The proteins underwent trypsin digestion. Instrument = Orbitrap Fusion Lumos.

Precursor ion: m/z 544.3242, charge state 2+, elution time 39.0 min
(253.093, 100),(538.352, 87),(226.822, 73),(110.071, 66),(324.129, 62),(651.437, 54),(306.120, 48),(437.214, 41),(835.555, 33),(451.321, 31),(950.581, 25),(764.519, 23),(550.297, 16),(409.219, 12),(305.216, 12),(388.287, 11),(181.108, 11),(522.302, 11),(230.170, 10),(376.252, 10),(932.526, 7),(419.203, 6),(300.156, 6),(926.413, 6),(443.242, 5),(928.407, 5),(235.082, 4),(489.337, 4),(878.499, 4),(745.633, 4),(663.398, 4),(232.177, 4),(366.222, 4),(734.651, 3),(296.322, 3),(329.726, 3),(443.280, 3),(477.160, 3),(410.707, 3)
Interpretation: HDALISK(tmtpro)
Probability: 0.99
Modifications: a TMTpro tag on K7; Residues the ladder does not order: none
Identified fragments:
451.321 y1
538.352 y2
651.437 y3
764.519 y4
835.555 y5
950.581 y6
253.093 b2
324.129 b3
437.214 b4
550.297 b5
235.082 b2-H2O
306.120 b3-H2O
419.203 b4-H2O
409.219 a4
522.302 a5
300.156 int. DAL
110.071 imm(H)
305.216 intact tag